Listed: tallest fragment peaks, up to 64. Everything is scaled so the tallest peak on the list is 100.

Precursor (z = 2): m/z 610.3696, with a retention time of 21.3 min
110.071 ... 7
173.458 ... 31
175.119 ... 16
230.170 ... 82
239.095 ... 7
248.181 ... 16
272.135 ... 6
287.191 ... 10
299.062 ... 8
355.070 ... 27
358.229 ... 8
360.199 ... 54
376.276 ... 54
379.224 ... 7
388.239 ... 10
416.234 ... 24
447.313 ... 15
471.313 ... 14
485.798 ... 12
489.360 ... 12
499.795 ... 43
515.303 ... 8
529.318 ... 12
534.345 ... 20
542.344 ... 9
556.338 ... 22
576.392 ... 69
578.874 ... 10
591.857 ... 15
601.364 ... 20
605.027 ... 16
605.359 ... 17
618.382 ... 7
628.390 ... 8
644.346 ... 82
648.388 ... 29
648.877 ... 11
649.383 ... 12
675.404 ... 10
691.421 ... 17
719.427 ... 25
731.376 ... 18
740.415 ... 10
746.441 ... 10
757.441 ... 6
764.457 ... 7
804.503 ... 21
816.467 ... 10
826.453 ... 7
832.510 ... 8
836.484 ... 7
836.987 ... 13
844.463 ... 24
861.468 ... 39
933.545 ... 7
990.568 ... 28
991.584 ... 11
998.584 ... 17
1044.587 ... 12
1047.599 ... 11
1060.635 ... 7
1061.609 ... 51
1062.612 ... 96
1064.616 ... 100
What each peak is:
376.276 → y1
489.360 → y2
576.392 → y3
691.421 → y4
804.503 → y5
933.545 → y6
287.191 → b1
416.234 → b2
529.318 → b3
644.346 → b4
731.376 → b5
844.463 → b6
826.453 → b6-H2O
388.239 → a2
816.467 → a6
601.364 → prec-H2O^2
230.170 → intact tag
Likeliest peptide: [+229.1629]-GELDSLK[+229.1629] (99%)
Modified residues: a TMT 6/10/11-plex tag on the N-terminus and a TMT 6/10/11-plex tag on K7
Monoisotopic mass: 1218.7225 Da
Mass error: +1.7 ppm
Matched intensity: 34%
Backbone bonds with an ion: 6 of 6
Measured neutral mass: 1218.725 Da
Order not fixed by the main ion series: none

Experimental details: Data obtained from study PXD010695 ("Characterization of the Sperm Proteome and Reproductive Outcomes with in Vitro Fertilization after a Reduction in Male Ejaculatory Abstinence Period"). Taxonomy: Homo sapiens. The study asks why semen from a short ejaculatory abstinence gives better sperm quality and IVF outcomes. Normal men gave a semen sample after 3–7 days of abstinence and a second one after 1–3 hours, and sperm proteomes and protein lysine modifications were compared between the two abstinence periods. Sample details: material: sperm from semen; clinical group: normal. Cleavage enzyme: trypsin. Run on Orbitrap Fusion, fragmented with HCD.